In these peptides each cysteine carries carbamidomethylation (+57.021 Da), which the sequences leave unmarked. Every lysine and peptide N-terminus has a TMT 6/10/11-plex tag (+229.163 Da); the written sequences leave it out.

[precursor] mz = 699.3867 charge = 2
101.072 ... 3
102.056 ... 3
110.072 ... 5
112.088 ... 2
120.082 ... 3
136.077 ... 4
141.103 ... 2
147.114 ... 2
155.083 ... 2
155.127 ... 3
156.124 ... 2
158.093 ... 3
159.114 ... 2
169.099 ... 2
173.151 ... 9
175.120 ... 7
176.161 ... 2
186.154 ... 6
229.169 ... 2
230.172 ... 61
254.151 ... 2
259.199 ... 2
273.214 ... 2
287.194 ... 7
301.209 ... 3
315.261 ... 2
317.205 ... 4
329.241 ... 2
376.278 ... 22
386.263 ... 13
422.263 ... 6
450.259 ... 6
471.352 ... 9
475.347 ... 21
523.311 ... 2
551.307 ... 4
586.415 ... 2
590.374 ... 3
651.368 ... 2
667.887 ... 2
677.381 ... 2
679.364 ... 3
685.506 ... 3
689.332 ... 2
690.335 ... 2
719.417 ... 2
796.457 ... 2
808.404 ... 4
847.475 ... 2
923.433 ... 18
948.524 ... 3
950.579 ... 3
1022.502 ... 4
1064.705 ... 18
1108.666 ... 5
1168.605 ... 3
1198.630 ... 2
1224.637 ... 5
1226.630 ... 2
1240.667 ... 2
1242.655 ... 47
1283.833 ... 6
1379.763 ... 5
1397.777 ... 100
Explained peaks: 1397.78: prec; 230.17: cleaved tag; 376.28: y1; 475.35: y2; 923.43: b6; 287.19: b1; 422.26: a2; 450.26: b2; 1022.50: b7; 551.31: b3; 136.08: imm Y; 808.40: b5; 948.52: y6; 679.36: b4; 590.37: y3; 101.07: imm Q; 102.06: imm E; 719.42: y4; 259.20: a1; 847.48: y5; 651.37: a4; 523.31: a3
Ranking:
* GYTQEDVK - very high, 99%
PTMs: only the fixed ones | Chemical formula: C56[13C]8H102N12[15N]2O20 | Calculated mass: 1396.7604 Da | Precursor error: -1.1 ppm | Share of listed intensity explained: 58% | Species: Cupriavidus necator | Neutral mass: 1396.759 Da

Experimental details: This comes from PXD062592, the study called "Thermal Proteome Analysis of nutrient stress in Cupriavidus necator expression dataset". Species sampled: Cupriavidus necator H16. Conditions of this sample: strain: H16; material: cells. Protease used: trypsin. Analysis was carried out on Q Exactive. The software merged each recognised isotope cluster into one peak at charge 1.